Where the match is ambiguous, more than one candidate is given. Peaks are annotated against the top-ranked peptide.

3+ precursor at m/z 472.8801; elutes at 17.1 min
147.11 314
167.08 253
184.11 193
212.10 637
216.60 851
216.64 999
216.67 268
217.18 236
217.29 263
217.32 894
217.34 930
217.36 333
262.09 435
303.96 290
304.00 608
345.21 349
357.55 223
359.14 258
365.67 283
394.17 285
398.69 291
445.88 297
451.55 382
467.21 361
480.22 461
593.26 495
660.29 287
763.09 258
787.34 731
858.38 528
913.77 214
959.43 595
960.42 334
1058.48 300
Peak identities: {"y_1": 147.11, "a_2": 184.11, "b_2": 212.10, "b_3": 359.14, "y_6^2": 365.67, "y_7^2": 394.17, "precursor-64^3": 451.55, "precursor-17^3": 467.21, "y_9^2": 480.22, "y_5": 593.26, "y_12^2": 660.29, "y_7": 787.34, "y_8": 858.38, "y_9": 959.43, "y_10": 1058.48}
Likeliest peptide: PNM[Oxidation]VTAGHAC[Carbamidomethyl]SQK (prob. 90%)
Mods: oxidation on M3 and carbamidomethylation on C10
Molecular formula: C56H93N19O20S2
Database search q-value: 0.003
Taxon: Danio rerio
Order not shown by the fragments: A9-Q12

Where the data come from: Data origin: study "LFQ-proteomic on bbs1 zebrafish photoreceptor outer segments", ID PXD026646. The sample material stems from Danio rerio. Protease: trypsin. These are HCD spectra acquired on Q Exactive HF.